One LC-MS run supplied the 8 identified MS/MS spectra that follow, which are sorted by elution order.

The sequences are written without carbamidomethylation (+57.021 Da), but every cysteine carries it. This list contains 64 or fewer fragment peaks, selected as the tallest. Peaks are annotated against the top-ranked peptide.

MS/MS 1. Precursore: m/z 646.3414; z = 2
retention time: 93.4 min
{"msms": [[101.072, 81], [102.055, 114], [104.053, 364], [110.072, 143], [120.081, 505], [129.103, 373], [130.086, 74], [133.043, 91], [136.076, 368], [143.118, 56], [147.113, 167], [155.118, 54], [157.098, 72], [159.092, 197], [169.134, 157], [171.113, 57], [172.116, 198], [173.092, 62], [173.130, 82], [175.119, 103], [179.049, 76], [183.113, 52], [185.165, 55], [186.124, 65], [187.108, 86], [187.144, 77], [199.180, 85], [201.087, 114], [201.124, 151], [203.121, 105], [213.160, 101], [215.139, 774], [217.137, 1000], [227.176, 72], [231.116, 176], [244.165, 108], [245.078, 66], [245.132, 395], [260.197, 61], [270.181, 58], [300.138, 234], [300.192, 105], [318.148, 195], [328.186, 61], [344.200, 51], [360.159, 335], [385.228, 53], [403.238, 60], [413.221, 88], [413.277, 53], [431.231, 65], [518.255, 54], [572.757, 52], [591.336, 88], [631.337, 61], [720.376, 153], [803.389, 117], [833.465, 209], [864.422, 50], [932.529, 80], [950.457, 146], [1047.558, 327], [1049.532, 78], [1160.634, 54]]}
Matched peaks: 217.137 a2; 245.132 b2; 129.103 y1-H2O; 104.053 Imm-M; 360.159 b3; 1047.558 y9; 833.465 y7; 147.113 y1; 720.376 y6; 102.055 Imm-E; 591.336 y5; 932.529 y8; 130.086 y1-NH3; 260.197 y2; 328.186 int LDV; 1160.634 y10
Assignment: MLDVLETTEIK
Estimated probability: 90%
Alternatives: none in contention
Elemental formula: C56H98N12O20S
Theoretical neutral mass: 1290.6741 Da
Intensity explained: 39%
Measured neutral mass: 1290.668 Da

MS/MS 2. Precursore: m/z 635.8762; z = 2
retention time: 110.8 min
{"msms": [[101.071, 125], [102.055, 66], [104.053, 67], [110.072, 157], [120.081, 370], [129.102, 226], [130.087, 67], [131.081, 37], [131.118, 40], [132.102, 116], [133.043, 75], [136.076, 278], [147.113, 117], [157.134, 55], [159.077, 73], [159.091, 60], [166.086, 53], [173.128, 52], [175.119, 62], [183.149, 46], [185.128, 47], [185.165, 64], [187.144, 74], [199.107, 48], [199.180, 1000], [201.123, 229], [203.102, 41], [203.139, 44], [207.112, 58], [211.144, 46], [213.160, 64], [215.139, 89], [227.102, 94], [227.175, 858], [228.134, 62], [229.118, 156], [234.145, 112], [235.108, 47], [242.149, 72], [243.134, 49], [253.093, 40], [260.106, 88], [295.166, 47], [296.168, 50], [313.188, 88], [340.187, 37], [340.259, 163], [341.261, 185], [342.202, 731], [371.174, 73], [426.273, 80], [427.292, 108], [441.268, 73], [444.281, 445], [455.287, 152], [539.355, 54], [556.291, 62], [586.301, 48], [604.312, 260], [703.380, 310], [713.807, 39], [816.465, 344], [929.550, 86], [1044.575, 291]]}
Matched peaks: 199.180 a2; 227.175 b2; 342.202 b3; 444.281 y4; 816.465 y7; 703.380 y6; 1044.575 y9; 604.312 y5; 201.123 int LS; 129.102 y1-H2O; 229.118 int LD; 455.287 b4; 147.113 y1; 234.145 y2; 427.292 a4; 260.106 int VC; 929.550 y8; 426.273 y4-H2O; 133.043 Imm-C(cam); 441.268 int DILV; 371.174 int CPL; 130.087 y1-NH3; 213.160 int LV; 185.165 int LV-CO; 173.128 int LS-CO; 586.301 y5-H2O; 183.149 int PL-CO; 211.144 int PL
Assignment: LLDILVCPLSK
Estimated probability: 99%
Alternatives: none in contention
Elemental formula: C58H103N13O16S
Theoretical neutral mass: 1269.7366 Da
Intensity explained: 67%
Measured neutral mass: 1269.738 Da

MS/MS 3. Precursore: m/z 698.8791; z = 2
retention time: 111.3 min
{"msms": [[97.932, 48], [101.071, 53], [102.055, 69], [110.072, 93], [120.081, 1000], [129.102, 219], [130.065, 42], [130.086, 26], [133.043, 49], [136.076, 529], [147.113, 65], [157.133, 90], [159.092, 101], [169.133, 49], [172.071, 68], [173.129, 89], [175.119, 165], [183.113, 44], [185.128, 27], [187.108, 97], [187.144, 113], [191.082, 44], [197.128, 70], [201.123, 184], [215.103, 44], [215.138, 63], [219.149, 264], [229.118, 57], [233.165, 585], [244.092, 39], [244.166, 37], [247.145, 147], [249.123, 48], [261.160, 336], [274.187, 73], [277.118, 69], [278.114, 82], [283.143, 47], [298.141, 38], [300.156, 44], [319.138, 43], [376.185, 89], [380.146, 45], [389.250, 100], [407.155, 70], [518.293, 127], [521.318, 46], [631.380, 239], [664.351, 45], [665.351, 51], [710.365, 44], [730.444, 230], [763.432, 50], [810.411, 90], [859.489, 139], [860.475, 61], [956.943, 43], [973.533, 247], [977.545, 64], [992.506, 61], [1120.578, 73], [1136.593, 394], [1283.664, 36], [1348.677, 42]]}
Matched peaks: 120.081 Imm-F; 233.165 a2; 136.076 Imm-Y; 1136.593 y9; 261.160 b2; 973.533 y8; 631.380 y5; 730.444 y6; 201.123 int EV-CO; 175.119 y1; 859.489 y7; 518.293 y4; 187.144 int TI-CO; 389.250 y3; 278.114 int YN; 197.128 int TI-H2O; 407.155 int YNE; 102.055 Imm-E; 215.138 int TI; 229.118 int EV; 244.092 int NE; 1283.664 y10
Assignment: LFYNEVLETIR
Estimated probability: 99%
Alternatives: none in contention
Elemental formula: C65H101N15O19
Theoretical neutral mass: 1395.7398 Da
Intensity explained: 63%
Measured neutral mass: 1395.744 Da

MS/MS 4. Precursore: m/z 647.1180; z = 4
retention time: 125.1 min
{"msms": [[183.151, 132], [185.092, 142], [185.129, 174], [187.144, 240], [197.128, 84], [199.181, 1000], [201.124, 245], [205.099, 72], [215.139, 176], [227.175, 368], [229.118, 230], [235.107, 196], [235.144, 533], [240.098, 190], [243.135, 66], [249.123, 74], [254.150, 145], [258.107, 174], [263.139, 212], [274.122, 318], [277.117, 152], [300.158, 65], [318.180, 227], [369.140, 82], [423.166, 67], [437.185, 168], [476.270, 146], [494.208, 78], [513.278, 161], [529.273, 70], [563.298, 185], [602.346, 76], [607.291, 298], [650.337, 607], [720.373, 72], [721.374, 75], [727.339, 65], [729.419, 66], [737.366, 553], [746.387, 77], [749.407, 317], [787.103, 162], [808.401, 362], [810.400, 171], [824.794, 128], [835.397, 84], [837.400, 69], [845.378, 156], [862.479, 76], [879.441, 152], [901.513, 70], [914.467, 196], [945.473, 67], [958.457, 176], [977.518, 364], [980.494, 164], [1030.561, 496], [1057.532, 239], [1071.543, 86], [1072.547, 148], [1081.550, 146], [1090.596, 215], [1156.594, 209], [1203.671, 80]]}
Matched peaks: 199.181 a2; 650.337 y6; 227.175 b2; 977.518 y9; 749.407 y7; 201.124 y2-NH3; 1090.596 y10; 787.103 y22³⁺; 513.278 y5; 824.794 y23³⁺; 1071.543 b10; 1203.671 y11; 862.479 y8; 602.346 y11²⁺
Assignment: LLIDTAHSYGIVVLLDIVHSHAAK
Estimated probability: 90%
Alternatives: none in contention
Elemental formula: C119H193N31O33
Theoretical neutral mass: 2584.4377 Da
Intensity explained: 31%
Measured neutral mass: 2584.443 Da

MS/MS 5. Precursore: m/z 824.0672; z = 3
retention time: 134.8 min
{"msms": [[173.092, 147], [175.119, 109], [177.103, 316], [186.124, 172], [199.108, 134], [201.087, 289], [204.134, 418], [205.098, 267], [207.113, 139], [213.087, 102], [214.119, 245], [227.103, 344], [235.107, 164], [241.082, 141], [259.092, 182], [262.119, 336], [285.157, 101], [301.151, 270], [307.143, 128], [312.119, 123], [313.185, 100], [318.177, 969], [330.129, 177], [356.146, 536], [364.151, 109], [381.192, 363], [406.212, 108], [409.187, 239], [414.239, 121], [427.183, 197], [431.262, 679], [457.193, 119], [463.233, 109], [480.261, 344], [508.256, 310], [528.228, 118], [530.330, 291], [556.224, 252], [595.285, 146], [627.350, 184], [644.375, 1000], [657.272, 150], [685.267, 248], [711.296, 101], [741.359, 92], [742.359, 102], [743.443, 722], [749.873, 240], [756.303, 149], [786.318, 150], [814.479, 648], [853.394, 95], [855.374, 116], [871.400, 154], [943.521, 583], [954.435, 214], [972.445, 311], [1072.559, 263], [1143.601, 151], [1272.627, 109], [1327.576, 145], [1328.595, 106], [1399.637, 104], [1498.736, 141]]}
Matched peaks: 644.375 y6; 318.177 y3; 743.443 y7; 431.262 y4; 814.479 y8; 943.521 y9; 356.146 int PEE; 204.134 y2; 381.192 a4; 480.261 a5; 227.103 int PE; 262.119 b3; 177.103 a2; 972.445 b9; 508.256 b5; 530.330 y5; 201.087 int EA; 301.151 y3-NH3; 205.098 b2; 1072.559 y10; 556.224 int PEEAE; 685.267 int PEEAEE; 214.119 int VN; 749.873 y14²⁺; 409.187 b4; 954.435 b9-H2O; 427.183 int PEEA; 627.350 y6-NH3; 259.092 int EE; 330.129 int EEA; 186.124 y2-H2O; 235.107 int SF; 871.400 b8; 1143.601 y11; 173.092 int EA-CO; 595.285 b6; 1327.576 b12; 241.082 int EE-H2O; 1498.736 y14; 207.113 int SF-CO; 199.108 int TP; 312.119 int EEA-H2O; 414.239 y4-NH3; 457.193 int ETPE; 364.151 int SFE; 742.359 b7; 285.157 int AVN; 313.185 int VNV; 853.394 b8-H2O; 741.359 y14-NH3²⁺
Assignment: GFGFVSFETPEEAEEAVNVLNGK
Estimated probability: 99%
Alternatives: none in contention
Elemental formula: C111H164N26O38
Theoretical neutral mass: 2469.1700 Da
Intensity explained: 89%
Measured neutral mass: 2469.180 Da

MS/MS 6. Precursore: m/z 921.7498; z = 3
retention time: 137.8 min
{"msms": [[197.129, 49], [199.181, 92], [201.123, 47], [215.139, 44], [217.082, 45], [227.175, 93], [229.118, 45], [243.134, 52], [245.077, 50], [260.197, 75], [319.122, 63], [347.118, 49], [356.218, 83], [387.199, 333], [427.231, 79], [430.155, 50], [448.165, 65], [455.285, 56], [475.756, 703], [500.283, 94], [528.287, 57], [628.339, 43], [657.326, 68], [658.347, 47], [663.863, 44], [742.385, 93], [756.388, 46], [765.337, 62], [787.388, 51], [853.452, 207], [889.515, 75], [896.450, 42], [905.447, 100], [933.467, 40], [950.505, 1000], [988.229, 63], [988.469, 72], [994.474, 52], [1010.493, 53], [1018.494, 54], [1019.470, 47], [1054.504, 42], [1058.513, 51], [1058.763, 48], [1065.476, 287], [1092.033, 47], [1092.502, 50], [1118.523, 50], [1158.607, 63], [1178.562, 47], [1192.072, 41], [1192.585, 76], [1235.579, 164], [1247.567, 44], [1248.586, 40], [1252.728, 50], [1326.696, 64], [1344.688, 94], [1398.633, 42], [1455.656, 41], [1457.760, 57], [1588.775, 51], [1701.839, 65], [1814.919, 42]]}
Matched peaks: 387.199 y3; 1065.476 y8; 1235.579 y10; 905.447 y7; 500.283 y4; 742.385 y6; 448.165 b3; 319.122 a2; 765.337 b6; 1092.502 b9; 430.155 b3-H2O; 347.118 b2; 1178.562 y9; 1019.470 y18-H2O²⁺; 628.339 y5; 1398.633 y11; 1455.656 y12
Assignment: CWTLFGPMVTDGYGICYNQLPDR
Estimated probability: 99%
Alternatives: none in contention
Elemental formula: C123H179N31O36S3
Theoretical neutral mass: 2762.2291 Da
Intensity explained: 27%
Measured neutral mass: 2762.228 Da

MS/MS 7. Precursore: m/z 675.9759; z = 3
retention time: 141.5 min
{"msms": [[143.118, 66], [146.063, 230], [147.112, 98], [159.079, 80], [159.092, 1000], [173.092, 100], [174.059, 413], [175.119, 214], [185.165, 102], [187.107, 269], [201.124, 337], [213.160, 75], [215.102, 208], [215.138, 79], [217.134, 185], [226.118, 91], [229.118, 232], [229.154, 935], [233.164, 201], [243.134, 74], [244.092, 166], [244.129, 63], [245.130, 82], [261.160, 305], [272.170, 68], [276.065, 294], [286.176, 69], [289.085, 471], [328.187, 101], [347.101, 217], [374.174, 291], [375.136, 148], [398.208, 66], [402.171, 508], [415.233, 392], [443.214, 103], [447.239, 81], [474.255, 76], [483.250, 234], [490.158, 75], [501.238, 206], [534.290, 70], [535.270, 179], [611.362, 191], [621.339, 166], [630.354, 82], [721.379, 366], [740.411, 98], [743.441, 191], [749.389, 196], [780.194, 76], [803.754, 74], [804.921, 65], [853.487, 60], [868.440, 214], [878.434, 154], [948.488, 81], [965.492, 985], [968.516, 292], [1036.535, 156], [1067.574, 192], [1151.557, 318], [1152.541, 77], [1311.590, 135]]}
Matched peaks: 965.492 y9; 229.154 y2-NH3; 402.171 b3; 289.085 b2; 174.059 b1; 721.379 y7; 201.124 int DL-CO; 1151.557 y11; 276.065 int CD; 374.174 a3; 187.107 int SV; 483.250 y9²⁺; 229.118 int DL; 146.063 a1; 347.101 int CDA; 868.440 y8; 215.102 int VD; 501.238 b4; 217.134 int PF-CO; 535.270 y5; 1036.535 y10; 375.136 int DVC; 1311.590 y12; 443.214 int DLVD; 185.165 int LV-CO; 328.187 int DLV; 147.112 y1; 245.130 int PF; 213.160 int LV; 490.158 int DVCD
Assignment: (+42.01)-MDLVDVCDAPFSVSDSVK
Estimated probability: 99%
Alternatives: none in contention
Elemental formula: C86H136N20O32S2
Theoretical neutral mass: 2024.9071 Da
Intensity explained: 61%
Measured neutral mass: 2024.906 Da

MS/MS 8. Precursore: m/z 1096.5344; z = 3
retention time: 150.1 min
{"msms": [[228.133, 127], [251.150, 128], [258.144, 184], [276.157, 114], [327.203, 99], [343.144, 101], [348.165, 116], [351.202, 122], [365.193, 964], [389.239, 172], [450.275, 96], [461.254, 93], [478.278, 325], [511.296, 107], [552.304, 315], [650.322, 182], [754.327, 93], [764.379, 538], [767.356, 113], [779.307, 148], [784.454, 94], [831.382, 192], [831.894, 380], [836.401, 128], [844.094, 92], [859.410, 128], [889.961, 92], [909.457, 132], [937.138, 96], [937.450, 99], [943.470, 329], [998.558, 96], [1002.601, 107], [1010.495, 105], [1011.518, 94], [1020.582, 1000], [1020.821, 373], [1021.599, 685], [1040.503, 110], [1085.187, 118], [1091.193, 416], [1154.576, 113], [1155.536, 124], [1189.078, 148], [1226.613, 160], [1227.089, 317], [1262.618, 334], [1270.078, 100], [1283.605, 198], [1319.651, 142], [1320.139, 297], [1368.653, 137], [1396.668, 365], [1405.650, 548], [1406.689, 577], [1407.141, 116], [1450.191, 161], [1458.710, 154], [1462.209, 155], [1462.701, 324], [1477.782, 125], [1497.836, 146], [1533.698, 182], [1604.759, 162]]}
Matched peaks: 365.193 b3; 1405.650 y24²⁺; 764.379 y6; 1020.821 y26³⁺; 1396.668 y11; 1262.618 b22²⁺; 478.278 b4; 1462.701 y25²⁺ iso1; 552.304 y4; 1283.605 y10; 258.144 y2-H2O; 1533.698 y12; 650.322 b6; 389.239 y3; 1604.759 y13; 1450.191 b25²⁺; 1226.613 y21²⁺; 1462.209 y25²⁺; 1189.078 b21²⁺; 1319.651 y22²⁺; 1368.653 b24²⁺; 251.150 int HI; 859.410 y14²⁺; 836.401 b7; 228.133 b2; 1155.536 y9; 348.165 b3-NH3; 276.157 y2; 767.356 y12²⁺; 1040.503 y8; 937.450 b17-H2O²⁺; 461.254 b4-NH3
Assignment: LNHIGDWGTQFGMLIAHLQDEFPDYLEK
Estimated probability: 99%
Alternatives: none in contention
Elemental formula: C151H219N37O44S
Theoretical neutral mass: 3286.5757 Da
Intensity explained: 52%
Measured neutral mass: 3286.581 Da

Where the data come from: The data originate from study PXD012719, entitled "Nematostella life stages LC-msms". Taxonomy: Nematostella vectensis. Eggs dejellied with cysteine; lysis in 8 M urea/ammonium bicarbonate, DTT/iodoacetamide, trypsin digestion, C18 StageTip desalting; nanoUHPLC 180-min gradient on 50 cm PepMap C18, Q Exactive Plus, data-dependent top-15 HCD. Peptides were generated by digestion with trypsin. Fragmentation mode: HCD.